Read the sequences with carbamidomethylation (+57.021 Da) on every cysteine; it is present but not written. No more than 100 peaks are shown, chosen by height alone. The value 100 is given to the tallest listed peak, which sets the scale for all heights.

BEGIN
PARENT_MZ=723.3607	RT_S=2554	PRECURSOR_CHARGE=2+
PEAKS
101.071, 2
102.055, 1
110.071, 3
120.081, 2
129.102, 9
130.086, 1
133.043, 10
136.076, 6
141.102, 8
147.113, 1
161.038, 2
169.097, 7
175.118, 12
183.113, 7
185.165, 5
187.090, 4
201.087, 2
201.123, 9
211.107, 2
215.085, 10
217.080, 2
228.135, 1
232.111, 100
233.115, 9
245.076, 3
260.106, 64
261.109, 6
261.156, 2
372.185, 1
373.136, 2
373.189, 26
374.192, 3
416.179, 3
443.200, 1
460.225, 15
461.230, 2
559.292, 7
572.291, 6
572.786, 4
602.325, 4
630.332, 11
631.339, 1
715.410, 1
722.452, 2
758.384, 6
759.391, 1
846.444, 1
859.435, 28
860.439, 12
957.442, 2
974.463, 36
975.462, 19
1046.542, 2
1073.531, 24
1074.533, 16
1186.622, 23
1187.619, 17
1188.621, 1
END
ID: CVLVDTQAVGNNR - high, 99%
Elemental formula: C58H100N20O21S
Calculated mass: 1444.7093 Da
Mass error: -1.7 ppm
Intensity explained: 81%
Cleavages seen: 9 of 12
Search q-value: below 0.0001
Order not fixed by the main ion series: C1-V2, G10-N12
Annotation: 232.111 [a2], 260.106 [b2], 974.463 [y9], 859.435 [y8], 373.189 [b3], 1073.531 [y10], 1186.622 [y11], 975.462 [y9 isotope], 1187.619 [y11 isotope], 1074.533 [y10 isotope], 460.225 [y4], 860.439 [y8 isotope], 175.118 [y1], 630.332 [y6], 133.043 [a1], 233.115 [a2 isotope], 559.292 [y5], 261.109 [b2 isotope], 758.384 [y7], 374.192 [b3 isotope], 416.179 [DTQA internal], 957.442 [y9-NH3], 101.071 [immonium Q], 461.230 [y4 isotope], 217.080 [DT internal], 1188.621 [y11 2nd isotope], 631.339 [y6 isotope], 228.135 [AVG internal], 759.391 [y7 isotope], 443.200 [y4-NH3]

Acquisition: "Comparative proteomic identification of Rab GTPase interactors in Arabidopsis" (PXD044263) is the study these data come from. Species: Arabidopsis thaliana. Recorded for this sample: strain: Col-0; material: roots; treatment: naphthyl acetic acid; dose: 5 µM; time: 3 days after treatment (17 days growth); medium: 0.3x Murashige and Skoog, 1% sucrose, liquid; extract: anti-GFP co-immunoprecipitation of crosslinked microsomes. Proteins were proteolysed with trypsin. The peptides were measured on Q Exactive.